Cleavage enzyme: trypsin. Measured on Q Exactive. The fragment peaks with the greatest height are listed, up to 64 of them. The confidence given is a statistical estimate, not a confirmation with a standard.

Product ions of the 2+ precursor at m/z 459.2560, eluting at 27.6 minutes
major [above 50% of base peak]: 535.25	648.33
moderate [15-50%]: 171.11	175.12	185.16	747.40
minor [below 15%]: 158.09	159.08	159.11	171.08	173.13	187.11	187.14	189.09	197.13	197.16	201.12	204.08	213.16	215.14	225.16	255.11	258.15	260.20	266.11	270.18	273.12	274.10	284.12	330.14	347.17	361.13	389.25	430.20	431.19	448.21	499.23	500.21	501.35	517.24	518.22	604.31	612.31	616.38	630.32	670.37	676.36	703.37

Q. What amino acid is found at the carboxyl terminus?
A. That is arginine (R).

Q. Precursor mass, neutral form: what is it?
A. The expression (m/z − 1.00728) × 2 evaluates to 916.497 Da.

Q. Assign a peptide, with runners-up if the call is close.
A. GIVISTGDR (prob. 0.99)

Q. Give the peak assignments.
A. y1-NH3 at 158.09, internal TG at 159.08, internal ST-H2O at 171.08, b2 at 171.11, internal IS-CO at 173.13, y1 at 175.12, internal IV-CO at 185.16, internal ST at 189.09, internal IS at 201.12, internal IV at 213.16, b3 at 270.18, y2-NH3 at 273.12, internal TGD at 274.10, y3-NH3 at 330.14, y3 at 347.17, internal STGD at 361.13, y4-H2O at 430.20, y4-NH3 at 431.19, y4 at 448.21, y5-H2O at 517.24, y5-NH3 at 518.22, y5 at 535.25, y6-H2O at 630.32, y6 at 648.33, y7 at 747.40

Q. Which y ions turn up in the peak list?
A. y1, y3, y4, y5, y6 and y7.

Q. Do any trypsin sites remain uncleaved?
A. None present.